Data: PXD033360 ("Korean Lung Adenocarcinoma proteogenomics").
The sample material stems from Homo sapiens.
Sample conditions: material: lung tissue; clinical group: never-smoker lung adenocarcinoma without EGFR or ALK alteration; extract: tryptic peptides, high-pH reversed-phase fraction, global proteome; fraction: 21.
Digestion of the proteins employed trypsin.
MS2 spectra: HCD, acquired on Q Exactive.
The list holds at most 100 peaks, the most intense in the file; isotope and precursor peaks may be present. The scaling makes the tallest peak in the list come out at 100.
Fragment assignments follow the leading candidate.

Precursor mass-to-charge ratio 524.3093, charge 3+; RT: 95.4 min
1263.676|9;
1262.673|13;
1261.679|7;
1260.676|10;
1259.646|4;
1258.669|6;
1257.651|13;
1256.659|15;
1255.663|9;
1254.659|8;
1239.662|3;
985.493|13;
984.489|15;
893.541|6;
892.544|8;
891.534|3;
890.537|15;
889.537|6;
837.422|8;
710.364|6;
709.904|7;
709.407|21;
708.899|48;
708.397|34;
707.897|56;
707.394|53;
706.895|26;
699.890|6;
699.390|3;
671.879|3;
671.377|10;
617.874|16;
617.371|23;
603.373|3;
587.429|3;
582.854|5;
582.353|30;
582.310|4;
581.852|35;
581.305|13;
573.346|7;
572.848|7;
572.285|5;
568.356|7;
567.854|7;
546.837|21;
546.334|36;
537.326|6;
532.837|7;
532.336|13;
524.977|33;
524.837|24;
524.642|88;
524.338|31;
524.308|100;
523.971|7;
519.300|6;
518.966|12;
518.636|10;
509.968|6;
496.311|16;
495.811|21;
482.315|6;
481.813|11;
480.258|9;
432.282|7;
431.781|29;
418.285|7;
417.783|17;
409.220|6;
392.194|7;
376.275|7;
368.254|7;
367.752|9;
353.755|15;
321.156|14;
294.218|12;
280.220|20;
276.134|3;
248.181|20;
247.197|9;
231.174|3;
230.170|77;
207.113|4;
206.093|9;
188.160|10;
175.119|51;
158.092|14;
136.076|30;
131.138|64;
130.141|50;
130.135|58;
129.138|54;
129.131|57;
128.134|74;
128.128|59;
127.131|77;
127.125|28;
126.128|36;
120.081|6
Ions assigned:
- 175.119: y1 +R
- 409.220: y3 +AY
- 480.258: y4 +A
- 581.305: y5 +T
- 837.422: y7 +QQ
- 984.489: y8 +F
- 587.429: b1 +[TMT6plex]-K[TMT6plex]
- 294.218: b1++
- 367.752: b2++ +F
- 431.781: b3++ +Q
- 495.811: b4++ +Q
- 546.334: b5++ +T
- 581.852: b6++ +A
- 617.371: b7++ +A
- 158.092: y1-NH3
- 321.156: y2-NH3
- 392.194: y3-NH3
- 537.326: b5-H2O++
- 572.848: b6-H2O++
- 518.636: parent-NH3+++
- 524.308: parent+++
- 120.081: F immonium
- 136.076: Y immonium
- 230.170: tag ion
- 126.128: tag reporter
- 127.125: tag reporter
- 127.131: tag reporter
- 128.128: tag reporter
- 128.134: tag reporter
- 129.131: tag reporter
- 129.138: tag reporter
- 130.135: tag reporter
- 130.141: tag reporter
- 131.138: tag reporter
- 231.174: tag ion iso1
- 368.254: b2++ iso1
- 432.282: b3++ iso1
- 496.311: b4++ iso1
- 518.966: parent-NH3+++ iso1
- 519.300: parent-NH3+++ iso2
- 524.642: parent+++ iso1
- 524.977: parent+++ iso2
- 546.837: b5++ iso1
- 573.346: b6-H2O++ iso1
- 582.310: y5 iso1
- 582.353: b6++ iso1
- 582.854: b6++ iso2
- 617.874: b7++ iso1
- 985.493: y8 iso1
Match: [TMT6plex]-K[TMT6plex]FQQTAAYR
Match confidence: 99%
Modified residues: a TMT 6/10/11-plex tag on the N-terminus and a TMT 6/10/11-plex tag on K1
Calculated monoisotopic mass: 1569.9033 Da
Mass error: +1.8 ppm
Cleavages seen: 8 of 8
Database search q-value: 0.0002
Precursor neutral mass: 1569.906 Da
Stretches of unproven order: none